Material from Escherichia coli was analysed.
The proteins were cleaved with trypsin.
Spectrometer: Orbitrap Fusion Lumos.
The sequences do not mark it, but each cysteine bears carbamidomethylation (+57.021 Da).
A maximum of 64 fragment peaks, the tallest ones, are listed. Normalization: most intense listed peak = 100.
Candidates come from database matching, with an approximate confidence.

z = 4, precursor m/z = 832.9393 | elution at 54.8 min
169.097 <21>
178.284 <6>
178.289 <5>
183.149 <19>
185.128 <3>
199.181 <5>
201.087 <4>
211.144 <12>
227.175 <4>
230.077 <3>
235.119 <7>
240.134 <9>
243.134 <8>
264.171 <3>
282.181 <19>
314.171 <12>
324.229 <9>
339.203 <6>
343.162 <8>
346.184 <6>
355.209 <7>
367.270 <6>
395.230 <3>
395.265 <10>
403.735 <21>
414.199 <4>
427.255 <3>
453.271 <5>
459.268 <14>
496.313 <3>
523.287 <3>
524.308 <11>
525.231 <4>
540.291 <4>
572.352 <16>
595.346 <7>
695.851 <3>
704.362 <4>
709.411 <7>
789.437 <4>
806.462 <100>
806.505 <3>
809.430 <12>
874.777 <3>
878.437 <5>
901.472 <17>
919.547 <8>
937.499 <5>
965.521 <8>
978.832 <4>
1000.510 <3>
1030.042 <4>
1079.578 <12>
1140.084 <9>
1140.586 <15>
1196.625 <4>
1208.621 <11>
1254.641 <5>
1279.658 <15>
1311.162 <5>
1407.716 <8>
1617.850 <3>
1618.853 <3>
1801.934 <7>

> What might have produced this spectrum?
APILEALNDLGYEKPSPIQAECIPHLLNGR - 99%

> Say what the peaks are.
169.097  b2
183.149  internal-PI-CO
185.128  internal-AL
199.181  internal-IL-CO
201.087  internal-EA
211.144  internal-PI
227.175  internal-IL
230.077  internal-ND
235.119  internal-PH
243.134  internal-LE
264.171  b3-H2O
282.181  b3
314.171  internal-LEA
324.229  internal-PIL
339.203  internal-PIQ
343.162  internal-LND
346.184  y3
355.209  y6 2+
367.270  a4
395.230  internal-PSPI
395.265  b4
403.735  y7 2+
414.199  internal-ALND
427.255  internal-ILEA
453.271  internal-PILE
459.268  y4
496.313  a5
523.287  internal-PSPIQ
524.308  b5
540.291  y9 2+
572.352  y5
595.346  b6
695.851  y12-NH3 2+
704.362  y12 2+
709.411  y6
789.437  y7-NH3
806.462  y7
809.430  y14 2+
901.472  y16 2+
919.547  y8
937.499  b9
965.521  y17 2+
978.832  y26 3+
1030.042  y18 2+
1079.578  y9
1140.084  y20 2+
1140.586  y20 2+ isotope
1196.625  y21 2+
1208.621  y10
1279.658  y11
1311.162  y23 2+
1407.716  y12
1617.850  y14
1618.853  y14 isotope
1801.934  y16

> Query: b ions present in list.
b2, b3, b4, b5, b6 and b9.

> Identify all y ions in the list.
y3, y4, y5, y6, y7, y8, y9, y10, y11, y12, y14, y16, y17, y18, y20, y21, y23 and y26.

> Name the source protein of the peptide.
ATP-dependent RNA helicase DeaD (deaD, Q8XA87), residues 15 to 44.